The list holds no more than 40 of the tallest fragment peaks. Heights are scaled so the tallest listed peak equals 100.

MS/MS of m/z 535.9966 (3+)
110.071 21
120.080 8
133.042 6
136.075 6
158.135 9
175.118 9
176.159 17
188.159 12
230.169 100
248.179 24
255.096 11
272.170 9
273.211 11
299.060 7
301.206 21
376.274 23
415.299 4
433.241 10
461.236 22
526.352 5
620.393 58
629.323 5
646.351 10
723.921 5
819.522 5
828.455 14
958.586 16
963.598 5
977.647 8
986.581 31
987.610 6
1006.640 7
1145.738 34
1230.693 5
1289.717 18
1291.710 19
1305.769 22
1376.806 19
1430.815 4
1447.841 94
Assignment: [+229.1629]-AC[+57.0215]PAK[+229.1629]PFK[+229.1629] [0.99]
Chemical formula: C66[13C]12H127N14[15N]3O16S
Theoretical neutral mass: 1604.9681 Da
Measured neutral mass: 1604.968 Da
Order taken from the database: P3-A4, P6-F7
Ions assigned: Imm-F (120.080) | Imm-C(cam) (133.042) | cleaved tag (230.169) | a1 (273.211) | b1 (301.206) | y1 (376.274) | a2 (433.241) | b2 (461.236) | int PAK[+229.1629] (526.352) | y3 (620.393) | b4 (629.323) | a5 (958.586) | y4 (977.647) | b5 (986.581) | y6 (1145.738) | b7 (1230.693) | y7 (1305.769)

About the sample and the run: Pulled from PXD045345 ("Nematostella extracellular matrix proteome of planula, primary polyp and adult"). Sample from Nematostella vectensis. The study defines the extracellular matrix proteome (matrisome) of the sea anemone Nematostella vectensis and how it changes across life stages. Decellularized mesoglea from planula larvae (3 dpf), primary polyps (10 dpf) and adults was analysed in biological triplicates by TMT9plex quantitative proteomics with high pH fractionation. Conditions of this sample: material: decellularized mesoglea (extracellular matrix). Digestion was done with trypsin. The measurements were made on Q Exactive.